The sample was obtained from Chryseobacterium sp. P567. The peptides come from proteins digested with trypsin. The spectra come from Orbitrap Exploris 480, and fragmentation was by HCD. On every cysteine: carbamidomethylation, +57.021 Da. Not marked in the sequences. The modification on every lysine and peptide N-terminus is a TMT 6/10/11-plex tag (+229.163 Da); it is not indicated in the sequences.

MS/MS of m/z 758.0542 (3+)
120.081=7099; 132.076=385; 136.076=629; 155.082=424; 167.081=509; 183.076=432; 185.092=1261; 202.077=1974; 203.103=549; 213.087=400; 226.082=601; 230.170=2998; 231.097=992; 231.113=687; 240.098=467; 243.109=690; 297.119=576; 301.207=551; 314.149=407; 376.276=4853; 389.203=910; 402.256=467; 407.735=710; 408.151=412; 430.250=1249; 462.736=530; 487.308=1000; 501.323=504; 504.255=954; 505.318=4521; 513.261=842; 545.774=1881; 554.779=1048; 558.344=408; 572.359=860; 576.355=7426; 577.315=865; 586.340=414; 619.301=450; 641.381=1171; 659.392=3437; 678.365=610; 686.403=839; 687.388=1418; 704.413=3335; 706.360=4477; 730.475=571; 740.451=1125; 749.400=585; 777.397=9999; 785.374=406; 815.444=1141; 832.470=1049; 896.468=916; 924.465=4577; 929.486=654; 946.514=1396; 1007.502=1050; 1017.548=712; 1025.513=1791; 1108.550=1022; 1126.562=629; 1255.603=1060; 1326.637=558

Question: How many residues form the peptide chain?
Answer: A total of 16 residues.

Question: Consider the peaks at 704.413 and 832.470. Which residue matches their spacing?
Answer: A gap of 128.057 fits glutamine (Q), residue mass 128.059.

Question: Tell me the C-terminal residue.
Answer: K, lysine.

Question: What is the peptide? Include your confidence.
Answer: AEFEAFTTEANQQAEK 0.99

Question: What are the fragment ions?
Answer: 120.081 is immonium F, 185.092 is internal TT-H2O, 203.103 is internal TT, 213.087 is internal TE-H2O, 230.170 is whole tag, 231.097 is internal TE, 243.109 is internal NQ, 301.207 is b1, 376.276 is y1, 402.256 is a2, 407.735 is y5-H2O++, 430.250 is b2, 487.308 is y2-H2O, 505.318 is y2, 558.344 is y3-H2O, 576.355 is y3, 577.315 is b3, 678.365 is a4, 686.403 is y4-H2O, 687.388 is y4-NH3, 704.413 is y4, 706.360 is b4, 749.400 is a5, 777.397 is b5, 815.444 is y5-NH3, 832.470 is y5, 896.468 is a6, 924.465 is b6, 929.486 is y6-NH3, 946.514 is y6, 1007.502 is b7-H2O, 1017.548 is y7, 1025.513 is b7, 1108.550 is b8-H2O, 1126.562 is b8, 1255.603 is b9, 1326.637 is b10

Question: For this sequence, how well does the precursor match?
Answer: The theoretical m/z is 758.0548, which gives an error of -0.8 ppm.